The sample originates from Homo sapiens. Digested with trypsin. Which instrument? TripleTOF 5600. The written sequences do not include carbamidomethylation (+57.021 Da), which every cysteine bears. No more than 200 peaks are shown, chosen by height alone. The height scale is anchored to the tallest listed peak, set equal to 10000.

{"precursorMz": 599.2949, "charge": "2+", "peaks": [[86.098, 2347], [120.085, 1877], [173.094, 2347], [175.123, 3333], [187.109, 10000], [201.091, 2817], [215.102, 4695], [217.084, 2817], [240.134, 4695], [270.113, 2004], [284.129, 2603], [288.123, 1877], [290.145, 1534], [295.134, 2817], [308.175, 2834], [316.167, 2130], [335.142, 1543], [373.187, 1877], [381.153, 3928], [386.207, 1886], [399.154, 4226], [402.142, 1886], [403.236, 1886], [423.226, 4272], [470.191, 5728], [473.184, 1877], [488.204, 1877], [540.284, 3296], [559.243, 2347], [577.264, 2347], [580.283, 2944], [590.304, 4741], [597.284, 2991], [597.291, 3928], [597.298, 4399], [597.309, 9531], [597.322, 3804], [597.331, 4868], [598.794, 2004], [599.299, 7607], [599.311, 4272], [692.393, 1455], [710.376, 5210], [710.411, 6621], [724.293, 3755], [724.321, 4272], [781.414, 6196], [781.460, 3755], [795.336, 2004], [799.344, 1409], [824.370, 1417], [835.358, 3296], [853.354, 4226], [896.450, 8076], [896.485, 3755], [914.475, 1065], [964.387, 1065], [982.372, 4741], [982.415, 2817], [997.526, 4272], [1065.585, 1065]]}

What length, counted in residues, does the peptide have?
11 residues in total.

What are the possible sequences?
EATDAIGHLDR
ID confidence: secure

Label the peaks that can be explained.
y5 597.309 | y8 896.450 | precursor 2+ 599.299 | b5-H2O 470.191 | y9 997.526 | b4-H2O 399.154 | y4 540.284 | y5-NH3 580.283 | b3-H2O 284.129 | L/I immonium 86.098 | a2 173.094 | y3-NH3 386.207 | y3 403.236 | b5 488.204 | y2 290.145 | y6-H2O 692.393

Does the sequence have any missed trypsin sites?
Zero missed sites.

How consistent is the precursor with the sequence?
Calculation gives m/z 599.2966, hence an error of -2.8 ppm.

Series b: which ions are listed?
b5.